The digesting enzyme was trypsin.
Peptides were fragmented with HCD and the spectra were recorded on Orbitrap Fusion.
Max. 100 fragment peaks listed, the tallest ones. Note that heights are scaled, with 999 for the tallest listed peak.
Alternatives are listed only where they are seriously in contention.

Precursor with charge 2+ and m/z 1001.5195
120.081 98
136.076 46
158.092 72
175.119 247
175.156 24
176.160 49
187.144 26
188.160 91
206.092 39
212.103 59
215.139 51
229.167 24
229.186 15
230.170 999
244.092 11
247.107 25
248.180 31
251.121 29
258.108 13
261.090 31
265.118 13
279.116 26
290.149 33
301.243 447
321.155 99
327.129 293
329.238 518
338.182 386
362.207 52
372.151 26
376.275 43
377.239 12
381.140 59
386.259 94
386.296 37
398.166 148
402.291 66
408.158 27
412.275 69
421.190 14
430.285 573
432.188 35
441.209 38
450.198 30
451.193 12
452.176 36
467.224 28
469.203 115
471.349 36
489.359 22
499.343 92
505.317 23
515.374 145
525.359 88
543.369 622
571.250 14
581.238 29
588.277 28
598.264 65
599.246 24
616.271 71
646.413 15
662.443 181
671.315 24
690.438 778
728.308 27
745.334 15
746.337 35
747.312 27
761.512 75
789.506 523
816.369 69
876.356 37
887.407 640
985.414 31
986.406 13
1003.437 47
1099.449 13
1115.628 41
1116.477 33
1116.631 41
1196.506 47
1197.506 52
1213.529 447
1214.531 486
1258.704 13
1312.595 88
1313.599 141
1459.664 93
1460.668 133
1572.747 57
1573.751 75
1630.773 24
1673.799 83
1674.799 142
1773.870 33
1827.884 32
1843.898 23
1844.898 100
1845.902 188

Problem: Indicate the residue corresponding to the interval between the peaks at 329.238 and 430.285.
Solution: It works out to 101.047, which fits threonine (T) (residue mass 101.048).

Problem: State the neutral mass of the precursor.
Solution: 2001.024 Da, the result of (m/z minus 1.00728) times 2.

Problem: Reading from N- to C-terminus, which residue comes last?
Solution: Arginine, R.

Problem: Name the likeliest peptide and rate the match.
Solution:
1. (+229.16)-VTLFVPNDAAFMEYR, probability 0.99

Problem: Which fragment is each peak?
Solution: imm. F (120.08), imm. Y (136.08), y1-NH3 (158.09), y1 (175.12), internal TL-CO (187.14), internal PN (212.10), internal TL (215.14), tag ion (230.17), internal FM-CO (251.12), internal DAA (258.11), internal ME (261.09), internal FM (279.12), internal AAF (290.15), a1 (301.24), y2-NH3 (321.16), internal PND (327.13), b1 (329.24), y2 (338.18), internal TLF (362.21), internal NDAA (372.15), internal PNDA (398.17), a2 (402.29), internal FME (408.16), b2-H2O (412.28), internal AAFM (421.19), b2 (430.29), y3-NH3 (450.20), y3 (467.22), internal PNDAA (469.20), a3 (515.37), b3-H2O (525.36), b3 (543.37), y4-NH3 (581.24), y4 (598.26), internal PNDAAF (616.27), a4 (662.44), b4 (690.44), y5-NH3 (728.31), y5 (745.33), a5 (761.51), b5 (789.51), y6 (816.37), y7 (887.41), y8-NH3 (985.41), y9-NH3 (1099.45), b8 (1115.63), y9 (1116.48), b8 isotope (1116.63), y10-NH3 (1196.51), y10-NH3 isotope (1197.51), y10 (1213.53), y10 isotope (1214.53), y11 (1312.60), y12 (1459.66), y12 isotope (1460.67), y13 (1572.75), y13 isotope (1573.75), y14 (1673.80), y14 isotope (1674.80)